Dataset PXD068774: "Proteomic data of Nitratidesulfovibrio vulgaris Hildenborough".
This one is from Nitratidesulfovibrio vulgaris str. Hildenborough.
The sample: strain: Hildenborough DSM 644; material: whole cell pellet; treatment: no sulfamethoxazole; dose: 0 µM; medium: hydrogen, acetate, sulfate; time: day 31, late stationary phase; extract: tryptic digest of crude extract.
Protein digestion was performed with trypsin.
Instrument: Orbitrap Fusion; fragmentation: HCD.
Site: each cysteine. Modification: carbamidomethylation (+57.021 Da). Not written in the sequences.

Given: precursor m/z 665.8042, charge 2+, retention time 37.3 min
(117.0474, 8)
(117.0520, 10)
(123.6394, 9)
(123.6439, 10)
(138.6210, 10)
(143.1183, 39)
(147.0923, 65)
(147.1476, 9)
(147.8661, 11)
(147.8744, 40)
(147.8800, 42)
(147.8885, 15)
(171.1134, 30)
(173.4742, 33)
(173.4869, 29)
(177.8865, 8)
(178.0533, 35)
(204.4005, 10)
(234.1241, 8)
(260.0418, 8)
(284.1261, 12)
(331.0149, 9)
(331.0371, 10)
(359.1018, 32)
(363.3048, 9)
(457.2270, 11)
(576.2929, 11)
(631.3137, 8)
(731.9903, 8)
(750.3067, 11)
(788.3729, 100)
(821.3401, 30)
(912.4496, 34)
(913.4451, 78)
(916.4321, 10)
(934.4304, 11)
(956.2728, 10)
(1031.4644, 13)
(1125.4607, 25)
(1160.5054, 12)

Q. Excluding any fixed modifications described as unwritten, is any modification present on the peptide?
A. Nope.

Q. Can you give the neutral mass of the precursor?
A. 1329.594 Da, obtained as 2 × (m/z − 1.00728).

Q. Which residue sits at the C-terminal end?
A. R, arginine.

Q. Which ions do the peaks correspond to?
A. {"y4": 576.29, "y6": 788.37, "y7": 916.43, "y8": 1031.46, "y9": 1160.51, "b2": 171.11, "a2": 143.12}

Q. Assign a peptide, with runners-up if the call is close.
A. GIEDQPDNWTR
Conf.: 99%
Probably co-isolated: GPEIIACPTCGR, 2+, precursor 665.82. Ions: b3 284.13, y6 750.31, y7 821.34, y8 934.43